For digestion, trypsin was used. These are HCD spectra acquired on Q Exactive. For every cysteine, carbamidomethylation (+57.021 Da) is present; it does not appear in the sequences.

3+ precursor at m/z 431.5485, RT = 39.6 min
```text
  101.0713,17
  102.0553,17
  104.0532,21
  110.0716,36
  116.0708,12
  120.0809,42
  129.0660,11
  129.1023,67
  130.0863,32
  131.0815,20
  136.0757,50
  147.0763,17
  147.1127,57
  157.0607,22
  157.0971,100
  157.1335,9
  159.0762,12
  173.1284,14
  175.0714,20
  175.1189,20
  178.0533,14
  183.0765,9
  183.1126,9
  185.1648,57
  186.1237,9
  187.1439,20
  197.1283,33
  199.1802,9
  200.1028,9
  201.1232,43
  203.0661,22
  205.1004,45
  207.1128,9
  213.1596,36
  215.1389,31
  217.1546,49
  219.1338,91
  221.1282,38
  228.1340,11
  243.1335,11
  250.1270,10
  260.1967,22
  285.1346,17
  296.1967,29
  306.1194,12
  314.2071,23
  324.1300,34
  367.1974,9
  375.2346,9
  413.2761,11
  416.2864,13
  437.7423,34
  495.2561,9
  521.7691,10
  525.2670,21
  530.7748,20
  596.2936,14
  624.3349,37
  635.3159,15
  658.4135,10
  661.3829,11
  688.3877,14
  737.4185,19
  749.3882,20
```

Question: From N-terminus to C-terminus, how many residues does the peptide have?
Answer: 12 amino acid residues.

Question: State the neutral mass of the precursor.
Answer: In daltons, 1291.624, from (m/z − 1.00728) × 3.

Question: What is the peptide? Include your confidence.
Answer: {"TMADHIVSAGYK": "99%"}

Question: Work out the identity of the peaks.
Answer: 104.0532 [immonium M], 110.0716 [immonium H], 129.1023 [y1-H2O], 130.0863 [y1-NH3], 136.0757 [immonium Y], 147.0763 [y2-NH3²⁺], 147.1127 [y1], 205.1004 [a2], 324.1300 [int ADH], 367.1974 [y3], 437.7423 [y8²⁺], 495.2561 [y9²⁺], 521.7691 [y10-H2O²⁺], 525.2670 [y5], 530.7748 [y10²⁺], 596.2936 [y11²⁺], 624.3349 [y6], 737.4185 [y7]

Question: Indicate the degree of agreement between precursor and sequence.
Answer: With a calculated m/z of 431.5483, the error comes to +0.5 ppm.

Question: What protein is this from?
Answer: Alpha-galactosidase (PLOB_00000877, A0ABN8N3N3), residues 64 to 75.

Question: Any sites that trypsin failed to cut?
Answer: No, none.

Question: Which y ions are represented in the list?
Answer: y1, y3, y5, y6, y7, y8, y9, y10 and y11.